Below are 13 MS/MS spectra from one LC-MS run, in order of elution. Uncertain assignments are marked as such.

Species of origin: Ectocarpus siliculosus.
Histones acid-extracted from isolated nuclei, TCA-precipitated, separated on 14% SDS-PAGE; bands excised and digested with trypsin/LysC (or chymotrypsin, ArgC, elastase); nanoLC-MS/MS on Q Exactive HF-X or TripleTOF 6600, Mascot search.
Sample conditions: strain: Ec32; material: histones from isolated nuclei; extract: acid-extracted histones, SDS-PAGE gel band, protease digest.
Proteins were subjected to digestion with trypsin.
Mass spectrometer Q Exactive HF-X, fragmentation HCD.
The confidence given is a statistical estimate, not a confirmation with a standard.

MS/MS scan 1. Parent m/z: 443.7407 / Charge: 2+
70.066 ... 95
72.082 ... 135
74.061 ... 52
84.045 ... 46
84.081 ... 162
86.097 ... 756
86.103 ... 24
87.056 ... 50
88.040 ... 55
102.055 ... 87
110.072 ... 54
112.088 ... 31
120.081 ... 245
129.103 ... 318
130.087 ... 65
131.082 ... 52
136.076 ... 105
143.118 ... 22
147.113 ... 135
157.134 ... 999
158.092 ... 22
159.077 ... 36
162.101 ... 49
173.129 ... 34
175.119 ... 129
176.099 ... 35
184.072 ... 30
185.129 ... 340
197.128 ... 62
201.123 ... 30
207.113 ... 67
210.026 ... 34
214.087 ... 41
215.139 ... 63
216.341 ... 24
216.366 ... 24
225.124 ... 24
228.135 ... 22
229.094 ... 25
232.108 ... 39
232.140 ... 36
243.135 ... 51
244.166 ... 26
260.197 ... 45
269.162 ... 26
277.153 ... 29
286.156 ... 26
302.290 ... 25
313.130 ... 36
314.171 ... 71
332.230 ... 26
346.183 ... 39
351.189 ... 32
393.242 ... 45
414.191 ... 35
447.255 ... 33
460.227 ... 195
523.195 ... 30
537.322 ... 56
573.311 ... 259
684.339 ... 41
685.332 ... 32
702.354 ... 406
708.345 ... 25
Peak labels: 175.12 -> y1; 232.14 -> y2; 346.18 -> y3; 460.23 -> y4; 573.31 -> y5; 702.35 -> y6; 185.13 -> b2; 314.17 -> b3; 158.09 -> y1-NH3; 684.34 -> y6-H2O; 685.33 -> y6-NH3; 157.13 -> a2; 215.14 -> internal IE-CO; 225.12 -> internal IE-H2O; 228.14 -> internal LN; 229.09 -> internal NN; 243.14 -> internal IE; 84.05 -> immonium E-H2O; 86.10 -> immonium L/I; 87.06 -> immonium N; 102.06 -> immonium E; 112.09 -> immonium R-NH3
Sequence: AIELNNGR
P(correct): 0.99

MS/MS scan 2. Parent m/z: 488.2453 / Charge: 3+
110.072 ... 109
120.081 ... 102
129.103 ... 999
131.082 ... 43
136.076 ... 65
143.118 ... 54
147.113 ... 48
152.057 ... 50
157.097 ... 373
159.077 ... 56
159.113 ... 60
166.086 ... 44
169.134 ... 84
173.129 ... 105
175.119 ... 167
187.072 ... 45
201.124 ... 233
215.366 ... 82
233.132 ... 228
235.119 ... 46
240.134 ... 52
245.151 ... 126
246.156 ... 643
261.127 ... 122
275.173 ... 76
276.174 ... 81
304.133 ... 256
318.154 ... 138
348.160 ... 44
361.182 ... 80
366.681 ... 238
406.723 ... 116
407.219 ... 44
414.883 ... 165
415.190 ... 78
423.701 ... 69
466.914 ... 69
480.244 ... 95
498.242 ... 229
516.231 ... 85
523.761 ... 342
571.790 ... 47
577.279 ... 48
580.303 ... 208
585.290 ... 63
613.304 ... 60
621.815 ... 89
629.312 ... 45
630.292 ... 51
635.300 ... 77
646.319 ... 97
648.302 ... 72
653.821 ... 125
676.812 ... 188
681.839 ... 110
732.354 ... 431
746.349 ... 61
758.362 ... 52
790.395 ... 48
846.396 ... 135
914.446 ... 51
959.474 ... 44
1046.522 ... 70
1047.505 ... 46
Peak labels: 175.12 -> y1; 246.16 -> y2; 361.18 -> y3; 498.24 -> y4; 635.30 -> y5; 318.15 -> y5++; 732.35 -> y6; 366.68 -> y6++; 846.40 -> y7; 423.70 -> y7++; 959.47 -> y8; 480.24 -> y8++; 1046.52 -> y9; 523.76 -> y9++; 580.30 -> y10++; 653.82 -> y11++; 157.10 -> b2; 304.13 -> b3; 415.19 -> y7-NH3++; 571.79 -> y10-NH3++; 240.13 -> b3-CH4SO; 129.10 -> a2; 466.91 -> prec-CH4SO+++; 159.08 -> internal DA-CO; 173.13 -> internal LS-CO; 187.07 -> internal DA; 201.12 -> internal LS; 233.13 -> internal M(ox)L-CO; 235.12 -> internal PH; 261.13 -> internal M(ox)L; 348.16 -> internal M(ox)LS; 110.07 -> immonium H
Sequence: GVM(ox)LSLNPHHDAR
P(correct): 0.99

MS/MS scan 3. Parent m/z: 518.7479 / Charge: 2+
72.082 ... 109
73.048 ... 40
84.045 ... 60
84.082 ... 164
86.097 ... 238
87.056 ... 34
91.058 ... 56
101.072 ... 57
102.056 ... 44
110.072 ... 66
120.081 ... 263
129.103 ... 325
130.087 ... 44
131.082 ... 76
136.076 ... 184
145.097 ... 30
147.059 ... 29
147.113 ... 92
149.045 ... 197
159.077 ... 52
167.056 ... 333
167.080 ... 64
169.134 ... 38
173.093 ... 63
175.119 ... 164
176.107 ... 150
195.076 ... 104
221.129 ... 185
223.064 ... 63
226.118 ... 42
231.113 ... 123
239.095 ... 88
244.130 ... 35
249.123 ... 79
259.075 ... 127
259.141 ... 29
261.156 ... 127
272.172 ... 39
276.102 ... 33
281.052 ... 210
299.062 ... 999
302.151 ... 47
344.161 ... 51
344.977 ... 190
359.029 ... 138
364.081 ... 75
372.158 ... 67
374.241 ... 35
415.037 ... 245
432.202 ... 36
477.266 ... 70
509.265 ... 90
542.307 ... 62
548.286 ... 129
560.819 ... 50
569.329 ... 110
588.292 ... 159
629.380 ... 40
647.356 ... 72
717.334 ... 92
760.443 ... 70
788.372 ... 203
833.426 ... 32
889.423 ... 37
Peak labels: 175.12 -> y1; 272.17 -> y2; 432.20 -> y3; 588.29 -> y5; 717.33 -> y6; 788.37 -> y7; 889.42 -> y8; 249.12 -> b2; 231.11 -> b2-H2O; 302.15 -> b3-H2O; 221.13 -> a2; 72.08 -> immonium V; 84.05 -> immonium E-H2O; 102.06 -> immonium E; 120.08 -> immonium F
Sequence: FTAEGVC(cam)PR
P(correct): 0.99

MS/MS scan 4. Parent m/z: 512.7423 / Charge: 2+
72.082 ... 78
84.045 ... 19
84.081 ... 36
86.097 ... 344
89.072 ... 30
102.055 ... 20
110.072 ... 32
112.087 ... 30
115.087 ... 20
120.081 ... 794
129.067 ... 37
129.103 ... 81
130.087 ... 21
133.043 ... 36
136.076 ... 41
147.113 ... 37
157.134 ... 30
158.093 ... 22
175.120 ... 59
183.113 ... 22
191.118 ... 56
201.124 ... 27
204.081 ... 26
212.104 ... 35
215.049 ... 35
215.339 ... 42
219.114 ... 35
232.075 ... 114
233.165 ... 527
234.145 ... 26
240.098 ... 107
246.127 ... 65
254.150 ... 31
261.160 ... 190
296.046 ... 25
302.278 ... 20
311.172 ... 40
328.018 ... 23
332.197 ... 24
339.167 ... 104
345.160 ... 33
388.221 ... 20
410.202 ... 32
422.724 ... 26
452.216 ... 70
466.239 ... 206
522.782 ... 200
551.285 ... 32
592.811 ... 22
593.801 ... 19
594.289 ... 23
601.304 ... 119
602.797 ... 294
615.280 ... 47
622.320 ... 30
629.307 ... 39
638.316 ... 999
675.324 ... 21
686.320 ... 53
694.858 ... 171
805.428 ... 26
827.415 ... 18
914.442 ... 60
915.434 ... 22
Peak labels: 147.11 -> y1; 234.15 -> y2; 452.22 -> y4; 615.28 -> y5; 686.32 -> y6; 240.10 -> b2; 339.17 -> b3; 410.20 -> b4; 129.10 -> y1-H2O; 130.09 -> y1-NH3; 388.22 -> y4-CH4SO; 551.29 -> y5-CH4SO; 622.32 -> y6-CH4SO; 84.05 -> a1; 212.10 -> a2; 311.17 -> a3; 72.08 -> immonium V; 84.08 -> immonium K-NH3; 136.08 -> immonium Y
Sequence: (pyro)-QQVAYAM(ox)SK
P(correct): 0.90

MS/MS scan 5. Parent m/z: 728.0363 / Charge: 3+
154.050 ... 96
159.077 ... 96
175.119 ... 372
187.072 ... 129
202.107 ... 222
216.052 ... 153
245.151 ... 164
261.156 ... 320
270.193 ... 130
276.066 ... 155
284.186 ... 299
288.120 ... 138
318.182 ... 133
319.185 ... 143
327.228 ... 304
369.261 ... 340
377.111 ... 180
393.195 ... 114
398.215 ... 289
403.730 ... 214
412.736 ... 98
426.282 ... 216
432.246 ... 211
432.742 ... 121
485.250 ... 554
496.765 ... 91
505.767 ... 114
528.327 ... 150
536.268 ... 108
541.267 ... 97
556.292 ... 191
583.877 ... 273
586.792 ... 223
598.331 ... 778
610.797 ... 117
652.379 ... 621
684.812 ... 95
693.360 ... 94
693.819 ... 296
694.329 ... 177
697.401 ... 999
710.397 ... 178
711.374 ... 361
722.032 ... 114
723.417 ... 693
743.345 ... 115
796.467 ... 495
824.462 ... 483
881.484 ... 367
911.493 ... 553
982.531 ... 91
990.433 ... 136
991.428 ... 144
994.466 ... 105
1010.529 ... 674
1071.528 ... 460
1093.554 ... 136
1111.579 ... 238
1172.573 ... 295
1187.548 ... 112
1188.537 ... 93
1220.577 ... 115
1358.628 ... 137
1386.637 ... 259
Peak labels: 261.16 -> y3; 398.22 -> y4; 485.25 -> y5; 598.33 -> y6; 697.40 -> y7; 796.47 -> y8; 911.49 -> y9; 1071.53 -> y10; 536.27 -> y10++; 1172.57 -> y11; 586.79 -> y11++; 1358.63 -> y13; 270.19 -> b2; 369.26 -> b3; 426.28 -> b4; 652.38 -> b6; 723.42 -> b7; 824.46 -> b8; 412.74 -> b8++; 881.48 -> b9; 1010.53 -> b10; 505.77 -> b10++; 1111.58 -> b11; 556.29 -> b11++; 1386.64 -> b13; 693.82 -> b13++; 743.35 -> b14++; 318.18 -> b6-NH3++; 403.73 -> b8-H2O++; 432.25 -> b9-H2O++; 496.77 -> b10-H2O++; 1093.55 -> b11-H2O; 684.81 -> b13-H2O++; 982.53 -> a10; 722.03 -> prec-H2O+++; 159.08 -> internal TG; 187.07 -> internal GE; 276.07 -> internal C(cam)D; 288.12 -> internal TGE; 377.11 -> internal TC(cam)D
Sequence: RIVGPEATGETC(cam)DVVISHGGK
P(correct): 0.99

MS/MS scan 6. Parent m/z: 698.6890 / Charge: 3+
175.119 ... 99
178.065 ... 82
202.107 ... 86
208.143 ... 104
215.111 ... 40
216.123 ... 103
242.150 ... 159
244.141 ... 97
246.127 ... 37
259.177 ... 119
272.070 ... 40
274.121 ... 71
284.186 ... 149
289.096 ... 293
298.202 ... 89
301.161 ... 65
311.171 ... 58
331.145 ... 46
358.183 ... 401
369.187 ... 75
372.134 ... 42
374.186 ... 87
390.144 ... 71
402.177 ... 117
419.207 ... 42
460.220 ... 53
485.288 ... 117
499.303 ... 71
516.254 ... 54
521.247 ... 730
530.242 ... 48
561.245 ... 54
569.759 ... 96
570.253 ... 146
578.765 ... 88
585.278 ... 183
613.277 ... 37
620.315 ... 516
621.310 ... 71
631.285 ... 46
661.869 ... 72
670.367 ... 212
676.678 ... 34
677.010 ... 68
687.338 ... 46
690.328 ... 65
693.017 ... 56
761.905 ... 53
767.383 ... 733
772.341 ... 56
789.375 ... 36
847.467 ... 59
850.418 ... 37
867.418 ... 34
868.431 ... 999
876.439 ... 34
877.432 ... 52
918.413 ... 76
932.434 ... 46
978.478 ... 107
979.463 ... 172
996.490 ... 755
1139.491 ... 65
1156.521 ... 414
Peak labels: 175.12 -> y1; 847.47 -> y7; 661.87 -> y11++; 761.91 -> y13++; 876.44 -> y15++; 772.34 -> b6; 867.42 -> b14++; 244.14 -> y2-H2O; 693.02 -> prec-NH3+++
Sequence: WRNDAEVGYRPEFLVSR
P(correct): 0.90

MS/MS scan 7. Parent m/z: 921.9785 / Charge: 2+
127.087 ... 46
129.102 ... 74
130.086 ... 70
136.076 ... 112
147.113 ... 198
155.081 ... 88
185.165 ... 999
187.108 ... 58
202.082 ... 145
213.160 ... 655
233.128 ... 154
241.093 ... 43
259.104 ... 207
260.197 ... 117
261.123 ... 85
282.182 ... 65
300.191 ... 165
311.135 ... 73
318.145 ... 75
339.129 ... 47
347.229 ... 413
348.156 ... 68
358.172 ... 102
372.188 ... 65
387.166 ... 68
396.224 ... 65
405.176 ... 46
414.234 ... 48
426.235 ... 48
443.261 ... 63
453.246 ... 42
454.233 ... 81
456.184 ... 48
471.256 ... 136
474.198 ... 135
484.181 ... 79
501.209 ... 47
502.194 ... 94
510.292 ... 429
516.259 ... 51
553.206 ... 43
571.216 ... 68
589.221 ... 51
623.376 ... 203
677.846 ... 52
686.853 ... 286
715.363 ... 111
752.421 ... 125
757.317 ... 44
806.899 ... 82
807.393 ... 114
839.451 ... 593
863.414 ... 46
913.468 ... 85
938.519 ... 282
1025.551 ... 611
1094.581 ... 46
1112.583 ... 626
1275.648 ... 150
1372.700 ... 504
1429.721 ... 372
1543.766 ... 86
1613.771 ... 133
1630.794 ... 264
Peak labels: 147.11 -> y1; 260.20 -> y2; 347.23 -> y3; 510.29 -> y4; 623.38 -> y5; 752.42 -> y6; 839.45 -> y7; 938.52 -> y8; 1025.55 -> y9; 1112.58 -> y10; 1275.65 -> y11; 1372.70 -> y12; 686.85 -> y12++; 1429.72 -> y13; 715.36 -> y13++; 1543.77 -> y14; 1630.79 -> y15; 213.16 -> b2; 300.19 -> b3; 414.23 -> b4; 471.26 -> b5; 129.10 -> y1-H2O; 130.09 -> y1-NH3; 1094.58 -> y10-H2O; 677.85 -> y12-H2O++; 1613.77 -> y15-NH3; 806.90 -> y15-H2O++; 807.39 -> y15-NH3++; 282.18 -> b3-H2O; 396.22 -> b4-H2O; 453.25 -> b5-H2O; 454.23 -> b5-NH3; 185.17 -> a2; 443.26 -> a5; 913.47 -> prec-NH3++; 127.09 -> internal GP-CO; 155.08 -> internal GP; 187.11 -> internal VS; 202.08 -> internal SN; 233.13 -> internal PY-CO; 241.09 -> internal SNG-H2O; 259.10 -> internal SNG; 261.12 -> internal PY; 318.15 -> internal GPY; 348.16 -> internal PYS; 358.17 -> internal VSNG; 405.18 -> internal GPYS; 136.08 -> immonium Y
Sequence: IVSNGPYSSVSEIYSIK
P(correct): 0.99

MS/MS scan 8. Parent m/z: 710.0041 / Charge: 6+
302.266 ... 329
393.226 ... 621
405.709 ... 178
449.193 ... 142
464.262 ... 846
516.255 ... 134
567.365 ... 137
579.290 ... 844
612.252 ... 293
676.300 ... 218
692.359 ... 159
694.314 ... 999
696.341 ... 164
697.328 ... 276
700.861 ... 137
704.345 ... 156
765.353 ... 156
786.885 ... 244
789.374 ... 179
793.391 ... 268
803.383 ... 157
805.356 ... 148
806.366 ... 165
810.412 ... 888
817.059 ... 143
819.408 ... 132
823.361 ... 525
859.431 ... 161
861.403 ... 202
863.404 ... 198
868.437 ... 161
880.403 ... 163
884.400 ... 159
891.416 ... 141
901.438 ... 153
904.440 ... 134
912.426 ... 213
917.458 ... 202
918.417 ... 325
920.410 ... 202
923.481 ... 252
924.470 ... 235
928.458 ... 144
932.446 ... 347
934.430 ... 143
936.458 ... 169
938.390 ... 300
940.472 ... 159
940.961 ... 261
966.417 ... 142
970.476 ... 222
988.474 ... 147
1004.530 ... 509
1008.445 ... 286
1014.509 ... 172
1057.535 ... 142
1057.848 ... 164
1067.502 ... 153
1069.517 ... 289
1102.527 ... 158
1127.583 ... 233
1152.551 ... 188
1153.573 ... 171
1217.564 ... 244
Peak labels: 393.23 -> y3; 464.26 -> y4; 579.29 -> y5; 694.31 -> y6; 823.36 -> y7; 938.39 -> y8; 810.41 -> b7; 405.71 -> b7++; 923.48 -> b8; 1152.55 -> b10; 940.96 -> b16++; 1057.54 -> b27+++; 676.30 -> y6-H2O; 805.36 -> y7-H2O; 793.39 -> b7-NH3; 932.45 -> b16-NH3++
Sequence: INDRPVDINDYEDLHAYPIKKPDSVFDFDEDDAFAR
P(correct): 0.90

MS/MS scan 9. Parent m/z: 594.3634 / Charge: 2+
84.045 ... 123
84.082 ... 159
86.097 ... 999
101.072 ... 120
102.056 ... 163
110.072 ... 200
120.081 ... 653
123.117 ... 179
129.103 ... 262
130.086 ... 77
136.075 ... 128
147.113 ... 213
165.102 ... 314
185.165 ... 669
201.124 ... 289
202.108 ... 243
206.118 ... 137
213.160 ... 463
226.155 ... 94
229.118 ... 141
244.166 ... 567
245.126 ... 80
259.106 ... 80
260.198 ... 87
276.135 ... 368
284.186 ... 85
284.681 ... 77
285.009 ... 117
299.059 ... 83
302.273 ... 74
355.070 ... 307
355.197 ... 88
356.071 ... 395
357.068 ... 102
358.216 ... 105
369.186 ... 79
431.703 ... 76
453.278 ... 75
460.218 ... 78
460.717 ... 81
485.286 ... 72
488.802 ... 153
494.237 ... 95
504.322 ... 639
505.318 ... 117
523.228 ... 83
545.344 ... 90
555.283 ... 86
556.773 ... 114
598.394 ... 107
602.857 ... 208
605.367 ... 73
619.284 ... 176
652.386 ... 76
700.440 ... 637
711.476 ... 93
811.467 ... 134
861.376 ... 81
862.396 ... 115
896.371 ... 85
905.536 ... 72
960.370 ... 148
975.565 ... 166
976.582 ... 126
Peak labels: 147.11 -> y1; 260.20 -> y2; 504.32 -> y4; 700.44 -> y6; 975.57 -> y8; 213.16 -> b2; 129.10 -> y1-H2O; 130.09 -> y1-NH3; 811.47 -> y7-NH3; 185.17 -> a2; 358.22 -> internal PFL; 84.05 -> immonium Q-NH3; 84.08 -> immonium K-NH3; 86.10 -> immonium L/I; 101.07 -> immonium Q; 120.08 -> immonium F
Sequence: LVFQPVPFLK
P(correct): 0.98

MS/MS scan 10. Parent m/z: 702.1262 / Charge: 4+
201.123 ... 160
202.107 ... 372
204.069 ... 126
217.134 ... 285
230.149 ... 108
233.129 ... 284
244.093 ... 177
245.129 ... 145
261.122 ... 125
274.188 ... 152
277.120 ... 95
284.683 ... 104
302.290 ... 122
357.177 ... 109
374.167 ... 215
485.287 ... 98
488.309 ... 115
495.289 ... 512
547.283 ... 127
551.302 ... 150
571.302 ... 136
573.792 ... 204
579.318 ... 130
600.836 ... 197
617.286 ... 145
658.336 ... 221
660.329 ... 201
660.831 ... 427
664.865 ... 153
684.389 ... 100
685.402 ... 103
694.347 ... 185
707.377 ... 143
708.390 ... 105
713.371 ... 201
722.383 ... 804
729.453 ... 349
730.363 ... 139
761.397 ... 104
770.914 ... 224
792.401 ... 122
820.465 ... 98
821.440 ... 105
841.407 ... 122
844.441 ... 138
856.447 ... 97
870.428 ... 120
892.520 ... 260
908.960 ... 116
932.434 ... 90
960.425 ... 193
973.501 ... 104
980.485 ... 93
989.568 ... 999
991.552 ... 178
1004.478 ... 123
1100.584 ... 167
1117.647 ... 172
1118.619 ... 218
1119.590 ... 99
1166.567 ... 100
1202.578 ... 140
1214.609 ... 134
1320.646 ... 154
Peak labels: 488.31 -> y4; 729.45 -> y6; 892.52 -> y7; 989.57 -> y8; 495.29 -> y8++; 1118.62 -> y9; 230.15 -> b2; 551.30 -> b10++; 600.84 -> b11++; 664.87 -> b12++; 722.38 -> b13++; 770.91 -> b14++; 844.44 -> b15++; 908.96 -> b16++; 1100.58 -> y9-H2O; 730.36 -> y12-H2O++; 713.37 -> b13-H2O++; 217.13 -> internal PF-CO; 233.13 -> internal PY-CO; 244.09 -> internal QD; 245.13 -> internal PF; 261.12 -> internal PY; 277.12 -> internal FE; 357.18 -> internal LQD
Sequence: KTPLPDHIQAVQDPFEPYLQDIIK
P(correct): 0.90

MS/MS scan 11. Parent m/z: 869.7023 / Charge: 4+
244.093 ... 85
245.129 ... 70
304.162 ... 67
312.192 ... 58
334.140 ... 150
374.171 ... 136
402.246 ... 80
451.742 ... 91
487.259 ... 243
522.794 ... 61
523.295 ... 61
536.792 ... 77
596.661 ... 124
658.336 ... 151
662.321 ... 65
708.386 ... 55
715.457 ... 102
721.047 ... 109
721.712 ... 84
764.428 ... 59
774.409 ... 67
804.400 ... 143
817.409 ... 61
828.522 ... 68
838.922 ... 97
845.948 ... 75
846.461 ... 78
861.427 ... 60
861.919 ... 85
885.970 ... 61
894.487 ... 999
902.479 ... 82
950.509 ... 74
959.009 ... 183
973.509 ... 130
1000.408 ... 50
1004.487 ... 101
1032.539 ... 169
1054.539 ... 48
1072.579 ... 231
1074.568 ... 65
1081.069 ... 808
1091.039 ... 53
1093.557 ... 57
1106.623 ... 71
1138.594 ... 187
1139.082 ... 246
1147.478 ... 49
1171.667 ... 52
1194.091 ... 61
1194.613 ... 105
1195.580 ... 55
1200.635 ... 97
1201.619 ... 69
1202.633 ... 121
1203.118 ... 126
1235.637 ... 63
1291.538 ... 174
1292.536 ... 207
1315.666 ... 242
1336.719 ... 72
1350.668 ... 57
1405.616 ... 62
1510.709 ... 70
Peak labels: 304.16 -> y2; 817.41 -> y6; 1171.67 -> y9; 764.43 -> y12++; 894.49 -> y14++; 596.66 -> y14+++; 959.01 -> y15++; 1032.54 -> y16++; 1081.07 -> y17++; 721.05 -> y17+++; 1138.59 -> y18++; 312.19 -> b3; 774.41 -> b7; 902.48 -> b8; 451.74 -> b8++; 973.51 -> b9; 487.26 -> b9++; 1072.58 -> b10; 536.79 -> b10++; 1200.64 -> b11; 1315.67 -> b12; 658.34 -> b12++; 885.97 -> y14-NH3++; 1194.09 -> y19-NH3++; 244.09 -> internal QD; 245.13 -> internal PF; 374.17 -> internal PFE; 662.32 -> internal PDHIQA
Sequence: TPLPDHIQAVQDPFEPYLQDIIKEVREER
P(correct): 0.99

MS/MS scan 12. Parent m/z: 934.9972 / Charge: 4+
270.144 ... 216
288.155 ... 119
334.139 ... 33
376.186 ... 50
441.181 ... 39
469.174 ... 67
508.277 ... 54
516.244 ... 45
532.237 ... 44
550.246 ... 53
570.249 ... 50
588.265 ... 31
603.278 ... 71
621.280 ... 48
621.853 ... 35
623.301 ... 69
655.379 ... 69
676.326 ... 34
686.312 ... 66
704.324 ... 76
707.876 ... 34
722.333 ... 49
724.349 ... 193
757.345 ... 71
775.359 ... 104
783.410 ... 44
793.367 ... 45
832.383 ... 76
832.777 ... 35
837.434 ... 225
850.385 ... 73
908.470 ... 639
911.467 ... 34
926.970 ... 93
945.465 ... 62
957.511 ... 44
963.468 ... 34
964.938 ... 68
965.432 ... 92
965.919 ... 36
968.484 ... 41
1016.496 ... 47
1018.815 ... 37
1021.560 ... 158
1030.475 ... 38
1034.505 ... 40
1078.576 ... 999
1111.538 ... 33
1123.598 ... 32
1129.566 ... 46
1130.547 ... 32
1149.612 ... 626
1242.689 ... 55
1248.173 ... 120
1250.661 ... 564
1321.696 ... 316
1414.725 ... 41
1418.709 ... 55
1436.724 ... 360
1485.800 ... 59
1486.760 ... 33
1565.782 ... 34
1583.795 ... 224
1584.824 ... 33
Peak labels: 1242.69 -> y13; 621.85 -> y13++; 1414.73 -> y15; 707.88 -> y15++; 1485.80 -> y16; 957.51 -> y20++; 1248.17 -> y26++; 588.27 -> b7; 1030.48 -> b11; 1129.57 -> b12; 570.25 -> b7-H2O; 1111.54 -> b12-H2O; 1321.70 -> b14-H2O
Sequence: SGGEGSIPPFTVLPSGVQITDIVAGDGPVADTGKGVTLK
P(correct): 0.60
Further peaks fit a co-eluting peptide: SSIFDATAGIALTDDFVK/2 at m/z 935.98, with 288.16 -> b3; 508.28 -> y4; 550.25 -> b5; 623.30 -> y5; 722.33 -> b7; 724.35 -> y6; 793.37 -> b8; 837.43 -> y7; 908.47 -> y8; 1078.58 -> y10; 1149.61 -> y11; 1250.66 -> y12; 1436.72 -> y14; 1583.80 -> y15

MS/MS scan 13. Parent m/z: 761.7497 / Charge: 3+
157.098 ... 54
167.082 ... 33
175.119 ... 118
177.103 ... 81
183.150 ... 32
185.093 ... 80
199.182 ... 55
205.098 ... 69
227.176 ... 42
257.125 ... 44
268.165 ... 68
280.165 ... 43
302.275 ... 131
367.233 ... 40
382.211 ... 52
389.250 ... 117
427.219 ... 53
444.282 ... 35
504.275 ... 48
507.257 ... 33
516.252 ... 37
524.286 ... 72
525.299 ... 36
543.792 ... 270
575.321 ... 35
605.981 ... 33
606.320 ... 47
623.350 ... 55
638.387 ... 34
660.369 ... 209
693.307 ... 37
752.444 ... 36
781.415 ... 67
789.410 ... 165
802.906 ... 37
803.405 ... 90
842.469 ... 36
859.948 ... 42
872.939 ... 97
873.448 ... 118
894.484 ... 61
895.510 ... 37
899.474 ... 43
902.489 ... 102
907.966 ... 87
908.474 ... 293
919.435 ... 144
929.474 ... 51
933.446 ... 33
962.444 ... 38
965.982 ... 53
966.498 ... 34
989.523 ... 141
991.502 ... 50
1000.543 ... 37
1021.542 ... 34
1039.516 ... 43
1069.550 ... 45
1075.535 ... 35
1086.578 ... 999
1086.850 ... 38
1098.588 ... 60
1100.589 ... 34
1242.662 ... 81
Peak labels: 175.12 -> y1; 389.25 -> y3; 504.28 -> y4; 660.37 -> y6; 789.41 -> y7; 902.49 -> y8; 989.52 -> y9; 1086.58 -> y10; 543.79 -> y10++; 1242.66 -> y12; 257.13 -> b3; 524.29 -> b6; 623.35 -> b7; 781.42 -> b9; 1098.59 -> b12; 1069.55 -> y10-NH3; 507.26 -> b6-NH3; 606.32 -> b7-NH3; 157.10 -> internal GV; 167.08 -> internal PS-H2O; 177.10 -> internal FG-CO; 185.09 -> internal PS; 205.10 -> internal FG; 268.17 -> internal PAV; 367.23 -> internal PAVV; 382.21 -> internal NPAV; 427.22 -> internal PSLE; 525.30 -> internal PAVVSA
Sequence: AANPAVVSALFGVPSLEGVDLTR
P(correct): 0.99